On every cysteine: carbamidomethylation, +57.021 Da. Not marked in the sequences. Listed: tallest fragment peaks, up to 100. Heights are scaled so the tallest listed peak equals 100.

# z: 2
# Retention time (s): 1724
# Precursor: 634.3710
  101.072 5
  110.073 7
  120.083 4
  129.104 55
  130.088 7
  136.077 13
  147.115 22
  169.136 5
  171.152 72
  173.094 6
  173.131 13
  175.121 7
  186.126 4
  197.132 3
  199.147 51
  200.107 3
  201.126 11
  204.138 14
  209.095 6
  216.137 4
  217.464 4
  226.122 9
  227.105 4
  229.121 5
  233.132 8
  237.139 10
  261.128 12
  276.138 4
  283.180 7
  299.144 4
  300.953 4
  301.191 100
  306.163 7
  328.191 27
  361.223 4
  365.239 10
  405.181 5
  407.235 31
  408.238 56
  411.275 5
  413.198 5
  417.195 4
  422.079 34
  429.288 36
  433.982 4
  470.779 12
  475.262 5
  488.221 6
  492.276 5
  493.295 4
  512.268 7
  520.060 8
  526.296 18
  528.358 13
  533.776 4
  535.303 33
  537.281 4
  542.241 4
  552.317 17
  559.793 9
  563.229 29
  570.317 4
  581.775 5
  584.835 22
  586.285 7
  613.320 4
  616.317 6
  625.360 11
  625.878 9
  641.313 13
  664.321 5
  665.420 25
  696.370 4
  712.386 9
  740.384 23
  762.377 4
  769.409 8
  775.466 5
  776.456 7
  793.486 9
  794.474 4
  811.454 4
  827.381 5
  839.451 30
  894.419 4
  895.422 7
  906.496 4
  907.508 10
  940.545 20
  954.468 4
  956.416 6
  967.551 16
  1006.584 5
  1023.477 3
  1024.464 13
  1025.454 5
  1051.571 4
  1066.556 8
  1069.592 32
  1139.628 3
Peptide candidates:
#1 VVEFQHVKPGK - 99%
Modifications: none
Calculated monoisotopic mass: 1266.7085 Da
Explained intensity: 62%
Cleavages seen: 10 of 10
Residues the ladder does not order: none
Assignments: immonium Q (101.072) | immonium H (110.073) | immonium F (120.083) | y1-H2O+ (129.104) | y1-NH3+ (130.088) | y1+ (147.115) | a2+ (171.152) | y2-H2O+ (186.126) | b2+ (199.147) | int(VE-CO) (201.126) | y2+ (204.138) | int(VE) (229.121) | int(HV) (237.139) | int(FQ) (276.138) | y3-H2O+ (283.180) | y3+ (301.191) | b3+ (328.191) | int(EFQ) (405.181) | y4-H2O+ (411.275) | int(FQH) (413.198) | y4+ (429.288) | y8++ (470.779) | b4+ (475.262) | int(QHVK) (493.295) | int(FQHV) (512.268) | y9-H2O++ (526.296) | y5+ (528.358) | y9++ (535.303) | int(EFQH) (542.241) | b10-H2O++ (552.317) | y10++ (584.835) | precursor-H2O++ (625.360) | y6+ (665.420) | a6+ (712.386) | b6+ (740.384) | y7-NH3+ (776.456) | y7+ (793.486) | a7+ (811.454) | b7+ (839.451) | y8+ (940.545) | b8+ (967.551) | y9+ (1069.592)

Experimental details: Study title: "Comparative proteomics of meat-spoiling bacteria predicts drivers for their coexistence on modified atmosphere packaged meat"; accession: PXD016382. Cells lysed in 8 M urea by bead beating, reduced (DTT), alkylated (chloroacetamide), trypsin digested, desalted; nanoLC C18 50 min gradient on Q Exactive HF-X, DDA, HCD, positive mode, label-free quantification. Sample details: material: bacterial cells; medium: meat simulation medium; time: exponential growth phase. The digesting enzyme was trypsin. Instrument: Q Exactive HF-X (fragmentation by HCD).